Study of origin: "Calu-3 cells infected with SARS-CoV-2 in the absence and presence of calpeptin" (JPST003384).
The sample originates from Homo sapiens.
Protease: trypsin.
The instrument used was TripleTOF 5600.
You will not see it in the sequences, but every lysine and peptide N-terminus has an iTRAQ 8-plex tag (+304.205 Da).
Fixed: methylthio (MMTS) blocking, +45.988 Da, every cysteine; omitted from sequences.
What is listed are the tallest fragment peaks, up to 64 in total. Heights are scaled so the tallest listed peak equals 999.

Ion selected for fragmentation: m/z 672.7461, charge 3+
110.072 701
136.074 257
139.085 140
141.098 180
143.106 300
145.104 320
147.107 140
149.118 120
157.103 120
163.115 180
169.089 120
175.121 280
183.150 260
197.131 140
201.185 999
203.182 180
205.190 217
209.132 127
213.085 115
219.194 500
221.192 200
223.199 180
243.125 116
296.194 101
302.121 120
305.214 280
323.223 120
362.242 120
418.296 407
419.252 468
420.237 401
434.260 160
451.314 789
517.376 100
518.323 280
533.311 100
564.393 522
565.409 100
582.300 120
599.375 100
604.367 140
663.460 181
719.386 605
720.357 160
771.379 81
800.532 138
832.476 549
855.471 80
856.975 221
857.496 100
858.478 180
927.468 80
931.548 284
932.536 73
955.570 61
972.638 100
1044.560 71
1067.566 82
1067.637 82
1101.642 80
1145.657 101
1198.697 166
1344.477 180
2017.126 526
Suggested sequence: LGEDIVITAHVLK
ID confidence: 99%
Modifications: only the fixed ones; Monoisotopic mass: 2015.2240 Da; Precursor mass error: -3.7 ppm; Share of listed intensity explained: 34%; Cleavages seen: 10 of 12; Protein: Acyl-coenzyme A thioesterase 13 (ACOT13, Q9NPJ3); Measured neutral mass: 2015.216 Da
Fragment ions: Imm-H at 110.072, whole tag at 305.214, b(1) at 418.296, y(1) at 451.314, y(2) at 564.393, b(3) at 604.367, y(3) at 663.460, b(4) at 719.386, y(4) at 800.532, b(5) at 832.476, b(6) at 931.548, y(6)-NH3 at 955.570, b(8) at 1145.657, b(9)-H2O at 1198.697